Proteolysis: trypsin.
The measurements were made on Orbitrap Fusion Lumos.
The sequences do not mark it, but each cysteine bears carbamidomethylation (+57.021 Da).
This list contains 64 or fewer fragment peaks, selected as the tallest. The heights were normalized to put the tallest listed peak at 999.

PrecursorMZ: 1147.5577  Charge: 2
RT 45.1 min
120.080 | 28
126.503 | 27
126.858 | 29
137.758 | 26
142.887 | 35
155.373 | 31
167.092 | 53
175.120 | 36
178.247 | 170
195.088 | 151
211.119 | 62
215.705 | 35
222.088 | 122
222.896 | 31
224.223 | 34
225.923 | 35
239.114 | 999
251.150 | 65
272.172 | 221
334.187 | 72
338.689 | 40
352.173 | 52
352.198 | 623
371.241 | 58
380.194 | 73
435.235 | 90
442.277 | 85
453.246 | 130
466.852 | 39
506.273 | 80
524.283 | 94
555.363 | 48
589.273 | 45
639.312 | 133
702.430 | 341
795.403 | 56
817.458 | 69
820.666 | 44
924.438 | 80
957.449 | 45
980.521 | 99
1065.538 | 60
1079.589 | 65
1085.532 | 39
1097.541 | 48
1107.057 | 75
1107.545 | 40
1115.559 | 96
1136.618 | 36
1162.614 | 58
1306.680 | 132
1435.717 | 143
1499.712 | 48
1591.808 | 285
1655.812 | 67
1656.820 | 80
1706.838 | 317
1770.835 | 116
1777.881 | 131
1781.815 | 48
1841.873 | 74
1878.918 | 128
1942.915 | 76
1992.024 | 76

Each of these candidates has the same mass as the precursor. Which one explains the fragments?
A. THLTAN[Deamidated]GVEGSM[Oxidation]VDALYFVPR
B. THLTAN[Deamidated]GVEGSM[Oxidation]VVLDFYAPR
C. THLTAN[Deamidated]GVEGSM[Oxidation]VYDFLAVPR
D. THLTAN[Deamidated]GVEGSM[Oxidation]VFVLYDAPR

(C)

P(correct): 99%
Fragment ions: [(175.120, "y1 +R"), (272.172, "y2 +P"), (371.241, "y3 +V"), (442.277, "y4 +A"), (555.363, "y5 +L"), (702.430, "y6 +F"), (817.458, "y7 +D"), (980.521, "y8 +Y"), (1079.589, "y9 +V"), (1499.712, "y13"), (1655.812, "y15 +GV"), (1770.835, "y16 +N[Deamidated]"), (1841.873, "y17 +A"), (1942.915, "y18 +T"), (239.114, "b2 +TH"), (352.198, "b3 +L"), (453.246, "b4 +T"), (524.283, "b5 +A"), (639.312, "b6 +N[Deamidated]"), (795.403, "b8 +GV"), (924.438, "b9 +E"), (1306.680, "y12-64"), (1435.717, "y13-64"), (1591.808, "y15-64"), (1706.838, "y16-64"), (1777.881, "y17-64"), (1878.918, "y18-64"), (334.187, "b3-18"), (435.235, "b4-18"), (506.273, "b5-18"), (211.119, "a2"), (1115.559, "precursor-64^2"), (251.150, "internal HL"), (120.080, "imm(F)"), (1656.820, "y15 isotope")]